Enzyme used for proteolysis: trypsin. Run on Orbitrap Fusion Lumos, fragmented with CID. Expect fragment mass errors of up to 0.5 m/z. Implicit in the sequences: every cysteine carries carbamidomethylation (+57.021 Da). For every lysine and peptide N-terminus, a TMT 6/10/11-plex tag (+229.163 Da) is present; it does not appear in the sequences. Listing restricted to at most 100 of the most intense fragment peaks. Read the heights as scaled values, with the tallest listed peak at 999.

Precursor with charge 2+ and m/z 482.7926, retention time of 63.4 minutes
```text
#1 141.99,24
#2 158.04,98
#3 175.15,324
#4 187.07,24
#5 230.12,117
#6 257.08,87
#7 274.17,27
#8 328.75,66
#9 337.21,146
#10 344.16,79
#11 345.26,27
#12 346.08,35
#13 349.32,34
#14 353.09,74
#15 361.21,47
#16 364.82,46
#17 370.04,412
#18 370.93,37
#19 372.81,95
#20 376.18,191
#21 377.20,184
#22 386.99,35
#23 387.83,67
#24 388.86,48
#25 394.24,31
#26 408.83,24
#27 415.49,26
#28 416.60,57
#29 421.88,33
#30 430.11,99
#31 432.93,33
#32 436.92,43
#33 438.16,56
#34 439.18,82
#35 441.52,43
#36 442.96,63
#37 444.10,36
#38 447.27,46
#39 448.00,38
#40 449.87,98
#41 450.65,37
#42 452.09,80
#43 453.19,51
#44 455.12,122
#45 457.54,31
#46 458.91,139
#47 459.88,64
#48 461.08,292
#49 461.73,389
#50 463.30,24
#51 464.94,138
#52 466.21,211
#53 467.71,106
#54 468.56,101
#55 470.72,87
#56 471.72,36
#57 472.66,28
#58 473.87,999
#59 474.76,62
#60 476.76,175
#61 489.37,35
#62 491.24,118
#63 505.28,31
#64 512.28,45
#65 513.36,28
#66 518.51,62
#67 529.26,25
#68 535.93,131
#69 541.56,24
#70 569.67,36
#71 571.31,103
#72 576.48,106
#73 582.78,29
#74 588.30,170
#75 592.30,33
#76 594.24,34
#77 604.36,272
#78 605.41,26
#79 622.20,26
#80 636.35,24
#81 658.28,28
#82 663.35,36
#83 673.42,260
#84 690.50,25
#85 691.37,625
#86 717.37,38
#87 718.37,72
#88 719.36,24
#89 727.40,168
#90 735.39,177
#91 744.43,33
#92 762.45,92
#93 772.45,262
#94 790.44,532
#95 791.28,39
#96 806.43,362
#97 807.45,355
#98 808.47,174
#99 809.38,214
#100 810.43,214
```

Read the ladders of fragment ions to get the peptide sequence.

The precursor's neutral mass is 963.571 Da, given m/z 482.7926 and charge 2+.

y-ion series, C-terminus onward, starting at 19.018 (water plus a proton):
y1 175.15: +156.13 = R
y2 274.17: +99.02 = V
y3 361.21: +87.04 = S
y? 588.30: +227.09 = a mass that would fit A + R, or L/I + N, or Q + V
Intact peptide (MH+) less the final y ion: 376.28 = F with the terminal +229.16

b ions, from the N-terminus, starting at a proton (1.007):
b1 377.20: +376.19 = F with the terminal +229.16
b? 491.24: +114.04 = possibly N, or G + G
b? 604.36: +113.12 = L/I
b? 691.37: +87.01 = S
b? 790.44: +99.07 = V
Final b -> MH+ less water: 156.13 = R

So far the sequence reads F[114.04 Da]LSVR, with masses in place of the unread parts. Each L may be isoleucine.

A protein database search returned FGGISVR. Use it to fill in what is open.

Gap 114.04 -> GG (114.043)
Its calculated mass is 963.570 Da, and the precursor gives 963.571.

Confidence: probable
Assignments: 473.87 [prec-H2O(2+)] | 691.37 [b5] | 790.44 [b6] | 175.15 [y1] | 604.36 [b4] | 772.45 [b6-H2O] | 673.42 [b5-H2O] | 377.20 [b1] | 588.30 [y6] | 491.24 [b3] | 571.31 [y6-NH3] | 158.04 [y1-NH3] | 762.45 [a6] | 344.16 [y3-NH3] | 361.21 [y3] | 791.28 [b6 isotope] | 349.32 [a1] | 274.17 [y2] | 605.41 [b4 isotope] | 463.30 [a3]